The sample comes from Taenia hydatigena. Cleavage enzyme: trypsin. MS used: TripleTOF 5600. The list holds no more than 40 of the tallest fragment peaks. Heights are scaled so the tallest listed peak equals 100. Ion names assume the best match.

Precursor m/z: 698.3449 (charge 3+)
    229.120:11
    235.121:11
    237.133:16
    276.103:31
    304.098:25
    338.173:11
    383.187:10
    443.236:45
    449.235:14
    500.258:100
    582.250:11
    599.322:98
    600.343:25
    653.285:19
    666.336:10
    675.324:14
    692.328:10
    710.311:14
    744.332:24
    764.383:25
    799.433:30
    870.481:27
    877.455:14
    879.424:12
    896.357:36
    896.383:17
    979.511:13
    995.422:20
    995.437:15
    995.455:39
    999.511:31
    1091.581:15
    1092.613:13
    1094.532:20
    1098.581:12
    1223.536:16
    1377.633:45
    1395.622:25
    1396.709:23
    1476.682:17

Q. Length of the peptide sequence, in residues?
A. Its length is 21 residues.

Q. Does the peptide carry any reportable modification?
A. None to report.

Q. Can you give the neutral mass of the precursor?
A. It comes to 2092.013 Da, via (m/z − 1.00728) × 3.

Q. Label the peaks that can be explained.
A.
443.236 y4+
500.258 y5+ +G
599.322 y6+ +V
799.433 y8+ +TV
870.481 y9+ +A
999.511 y10+ +E
1098.581 y11+ +V
237.133 b2+ +VH
582.250 b5+ +TED
653.285 b6+ +A
710.311 b7+ +G
896.383 b9+ +EG
995.437 b10+ +V
1094.532 b11+ +V
1223.536 b12+ +E
1395.622 b14+ +AT
1377.633 b14-H2O+
1476.682 b15-H2O+
692.328 p-H2O+++

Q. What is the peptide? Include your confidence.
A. VHTEDAGEGVVEATVVGPNGR
Confidence: 99%

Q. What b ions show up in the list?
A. b2, b5, b6, b7, b9, b10, b11, b12 and b14.

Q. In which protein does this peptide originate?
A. Filamin-A (TcWFU_001143, A0ABR4QJZ7, Taenia crassiceps), residues 571 to 591; the same sequence is also encoded elsewhere (other genes: 1).

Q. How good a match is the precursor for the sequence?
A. By calculation the m/z is 698.3468, which means an error of -2.7 ppm.